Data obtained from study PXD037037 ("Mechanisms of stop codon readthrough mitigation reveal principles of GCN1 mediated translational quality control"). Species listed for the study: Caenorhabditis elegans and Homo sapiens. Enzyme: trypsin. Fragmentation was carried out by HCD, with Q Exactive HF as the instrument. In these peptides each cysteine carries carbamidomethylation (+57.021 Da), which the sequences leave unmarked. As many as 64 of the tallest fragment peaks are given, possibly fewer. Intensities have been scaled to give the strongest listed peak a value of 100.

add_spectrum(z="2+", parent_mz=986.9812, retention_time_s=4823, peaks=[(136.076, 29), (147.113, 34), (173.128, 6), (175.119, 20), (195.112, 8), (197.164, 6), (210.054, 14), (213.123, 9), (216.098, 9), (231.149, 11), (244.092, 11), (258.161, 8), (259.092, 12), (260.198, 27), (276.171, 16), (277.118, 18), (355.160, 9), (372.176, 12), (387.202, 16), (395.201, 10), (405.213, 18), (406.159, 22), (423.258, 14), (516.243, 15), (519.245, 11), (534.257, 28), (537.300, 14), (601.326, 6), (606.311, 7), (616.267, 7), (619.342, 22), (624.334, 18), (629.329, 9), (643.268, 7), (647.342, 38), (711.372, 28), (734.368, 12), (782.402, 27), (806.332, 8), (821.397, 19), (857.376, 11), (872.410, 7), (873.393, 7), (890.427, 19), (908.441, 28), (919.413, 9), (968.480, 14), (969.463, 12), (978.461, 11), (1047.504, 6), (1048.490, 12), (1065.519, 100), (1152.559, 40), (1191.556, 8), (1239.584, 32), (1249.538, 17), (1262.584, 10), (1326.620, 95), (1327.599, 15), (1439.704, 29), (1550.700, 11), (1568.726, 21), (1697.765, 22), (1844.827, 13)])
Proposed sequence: KFEEISSSPGEASSNYLK
Confidence: 0.99
Formula: C86H133N21O32
Error: +2.7 ppm
Intensity explained: 82%
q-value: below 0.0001
Protein match: Aminopeptidase-like protein AC3.5 (AC3.5, Q17405)
Position in protein: 837-854
Organism: Caenorhabditis elegans
What each peak is:
ion	m/z
y10+	1065.519
y13+	1326.620
y11+	1152.559
b5+	647.342
y1+	147.113
y12+	1239.584
y14+	1439.704
imm(Y)	136.076
b8+	908.441
b4+	534.257
y6+	711.372
y2+	260.198
y7+	782.402
internal FEE	406.159
a5+	619.342
y16+	1697.765
y15+	1568.726
b8-H2O+	890.427
b7+	821.397
internal FE	277.118
b3+	405.213
y5+	624.334
b2+	276.171
b3-H2O+	387.202
b4-H2O+	516.243
y3+	423.258
y4+	537.300
y9+	968.480
y17+	1844.827
b6+	734.368
internal EEI	372.176
y10-NH3+	1048.490
internal EE	259.092
b16++	857.376
b15+	1550.700
internal FEEI	519.245
prec-NH3++	978.461
b12+	1262.584
b5-H2O+	629.329
internal PGEA	355.160
b11+	1191.556
b2-H2O+	258.161
y10-H2O+	1047.504